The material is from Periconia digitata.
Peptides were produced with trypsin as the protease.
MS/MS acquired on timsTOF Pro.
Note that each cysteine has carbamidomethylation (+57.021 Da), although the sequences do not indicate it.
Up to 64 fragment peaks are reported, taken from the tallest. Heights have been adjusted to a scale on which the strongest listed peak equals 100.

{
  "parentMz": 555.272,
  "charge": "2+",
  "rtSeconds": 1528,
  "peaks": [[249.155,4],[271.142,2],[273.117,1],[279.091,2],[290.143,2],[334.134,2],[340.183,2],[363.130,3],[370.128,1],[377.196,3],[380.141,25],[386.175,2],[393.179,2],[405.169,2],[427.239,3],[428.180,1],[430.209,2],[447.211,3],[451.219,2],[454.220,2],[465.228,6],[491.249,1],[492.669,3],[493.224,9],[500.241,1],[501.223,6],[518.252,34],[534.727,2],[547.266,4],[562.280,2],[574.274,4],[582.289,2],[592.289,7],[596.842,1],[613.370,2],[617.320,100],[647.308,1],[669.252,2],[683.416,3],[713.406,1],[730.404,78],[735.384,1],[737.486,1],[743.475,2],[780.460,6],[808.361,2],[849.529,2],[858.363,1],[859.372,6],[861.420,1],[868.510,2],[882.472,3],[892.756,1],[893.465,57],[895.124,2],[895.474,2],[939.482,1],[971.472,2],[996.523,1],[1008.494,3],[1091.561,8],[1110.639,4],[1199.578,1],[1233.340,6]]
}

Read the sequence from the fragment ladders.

The neutral mass of the precursor (m/z 555.272, 2+) is 1108.529 Da.

Starting from water plus a proton (19.018), the y series reads from the C-terminus:
y2 290.143: +271.125 = tentatively D + R, order unknown
y3 405.169: +115.026 = D
y4 518.252: +113.083 = L/I
y5 617.320: +99.068 = V
y6 730.404: +113.084 = L/I
y7 893.465: +163.061 = Y
y8 1008.494: +115.029 = D
Step from the last y ion to MH+: 101.04 = T

The b ions, taken from the N-terminus, build up from a proton (1.007):
b? 380.141: +379.134 = an open gap
b? 493.224: +113.083 = L/I
b? 592.289: +99.065 = V

Sequence with mass gaps: TDYLVLD[gap 271.125]. Each L may be isoleucine.

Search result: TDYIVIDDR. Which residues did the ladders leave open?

DR accounts for the 271.125 gap (calc. 271.128).
Peptide mass: 1108.540 Da (calculated).

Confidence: 99%
Peaks accounted for:
- y5, 617.32
- y6, 730.40
- y7, 893.47
- y4, 518.25
- b3, 380.14
- b4, 493.22
- b5, 592.29
- a4, 465.23
- y4-NH3, 501.22
- y8, 1008.49
- y2, 290.14
- y3, 405.17
- y4-H2O, 500.24
- int(DYIV), 491.25
- y2-NH3, 273.12